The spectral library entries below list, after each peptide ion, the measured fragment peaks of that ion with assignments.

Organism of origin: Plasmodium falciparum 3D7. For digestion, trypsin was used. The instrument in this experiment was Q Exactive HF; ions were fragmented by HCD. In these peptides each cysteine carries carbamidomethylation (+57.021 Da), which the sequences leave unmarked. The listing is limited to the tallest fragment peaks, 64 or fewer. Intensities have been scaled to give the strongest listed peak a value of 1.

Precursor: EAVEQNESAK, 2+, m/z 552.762
- Mz: 82.758 h: 0.060
- Mz: 84.045 h: 0.133 ion: imm E-H2O
- Mz: 84.081 h: 0.102 ion: imm K-NH3
- Mz: 102.055 h: 0.157 ion: a1
- Mz: 102.579 h: 0.057
- Mz: 110.072 h: 0.164
- Mz: 114.448 h: 0.065
- Mz: 129.102 h: 0.270 ion: y1-H2O
- Mz: 130.622 h: 0.060
- Mz: 136.076 h: 0.074
- Mz: 147.113 h: 0.118 ion: y1
- Mz: 167.056 h: 0.066
- Mz: 173.092 h: 0.233 ion: a2
- Mz: 183.077 h: 0.083 ion: b2-H2O
- Mz: 201.087 h: 0.188 ion: b2
- Mz: 218.149 h: 0.081 ion: y2
- Mz: 220.457 h: 1.000
- Mz: 229.119 h: 0.089
- Mz: 239.095 h: 0.115
- Mz: 305.183 h: 0.083 ion: y3
- Mz: 548.267 h: 0.102 ion: y5
- Mz: 659.301 h: 0.121 ion: y6-NH3
- Mz: 664.370 h: 0.095
- Mz: 676.328 h: 0.096 ion: y6
- Mz: 747.022 h: 0.075
- Mz: 805.364 h: 0.159 ion: y7
Match confidence: almost certain